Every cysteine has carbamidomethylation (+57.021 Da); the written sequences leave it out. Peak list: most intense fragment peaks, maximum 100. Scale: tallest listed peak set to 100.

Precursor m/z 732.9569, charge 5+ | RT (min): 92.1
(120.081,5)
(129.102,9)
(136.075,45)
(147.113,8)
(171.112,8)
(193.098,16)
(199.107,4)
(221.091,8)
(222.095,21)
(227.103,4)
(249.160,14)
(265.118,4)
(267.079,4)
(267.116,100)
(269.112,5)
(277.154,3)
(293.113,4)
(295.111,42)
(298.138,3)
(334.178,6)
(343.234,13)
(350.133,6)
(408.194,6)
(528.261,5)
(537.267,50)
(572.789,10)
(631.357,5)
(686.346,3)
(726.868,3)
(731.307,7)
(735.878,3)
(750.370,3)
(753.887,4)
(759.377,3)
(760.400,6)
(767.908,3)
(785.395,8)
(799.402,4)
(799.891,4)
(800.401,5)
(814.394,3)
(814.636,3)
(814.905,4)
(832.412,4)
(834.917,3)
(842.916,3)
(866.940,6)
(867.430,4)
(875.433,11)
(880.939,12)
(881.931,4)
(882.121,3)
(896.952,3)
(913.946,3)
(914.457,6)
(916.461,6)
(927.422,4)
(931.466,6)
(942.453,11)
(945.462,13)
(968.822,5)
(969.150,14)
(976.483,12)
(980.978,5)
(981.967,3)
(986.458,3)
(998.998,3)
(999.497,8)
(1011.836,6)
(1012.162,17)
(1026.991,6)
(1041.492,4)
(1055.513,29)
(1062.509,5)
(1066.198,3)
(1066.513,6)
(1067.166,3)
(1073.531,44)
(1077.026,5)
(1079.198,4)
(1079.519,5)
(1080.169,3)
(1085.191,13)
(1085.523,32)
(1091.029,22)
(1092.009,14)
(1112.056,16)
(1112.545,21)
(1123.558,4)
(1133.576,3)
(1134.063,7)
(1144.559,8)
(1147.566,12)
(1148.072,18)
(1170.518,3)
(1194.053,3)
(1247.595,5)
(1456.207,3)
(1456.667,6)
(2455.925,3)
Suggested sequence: MYLGYEYVTAIRNLREGTCPEAPTDECKPVK [0.90]
Formula: C159H250N42O51S3; Error: +1.6 ppm; Cleavages seen: 14 of 30; Taxon: Homo sapiens; Precursor neutral mass: 3659.748 Da; Residues whose order the peaks leave open: M1-Y2, V8-E21, C27-K28, P29-V30
Peak assignments:
* 129.102 = y1-H2O+
* 136.075 = imm Y
* 147.113 = y1+
* 171.112 = int(LG)
* 193.098 = int(GY-CO)
* 199.107 = int(PT)
* 221.091 = int(GY)
* 227.103 = int(PE)
* 249.160 = int(YL-CO)
* 265.118 = int(YE-CO)
* 267.116 = a2+
* 277.154 = int(YL)
* 293.113 = int(YE)
* 295.111 = b2+
* 298.138 = int(PEA)
* 334.178 = int(YLG)
* 343.234 = y3+
* 350.133 = int(GYE)
* 408.194 = b3+
* 528.261 = y9-H2O++
* 537.267 = y9++
* 572.789 = y10++
* 631.357 = y5+
* 731.307 = int(PTDECK)
* 760.400 = y6+
* 875.433 = y7+
* 914.457 = y24+++
* 968.822 = y25+++
* 969.150 = y25+++ isotope
* 976.483 = y8+
* 1011.836 = y26+++
* 1012.162 = y26+++ isotope
* 1055.513 = y9-H2O+
* 1066.198 = y27+++
* 1073.531 = y9+
* 1085.191 = y28+++
* 1085.523 = y28+++ isotope
* 1092.009 = y19-H2O++
* 1144.559 = y10+

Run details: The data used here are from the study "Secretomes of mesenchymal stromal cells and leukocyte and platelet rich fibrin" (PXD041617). Sample species: Homo sapiens. Sample conditions: material: L-PRF conditioned medium; extract: conditioned medium, 3 kDa ultrafiltration. The peptides result from digestion with trypsin. Fragmentation: HCD; instrument: LTQ Orbitrap Elite.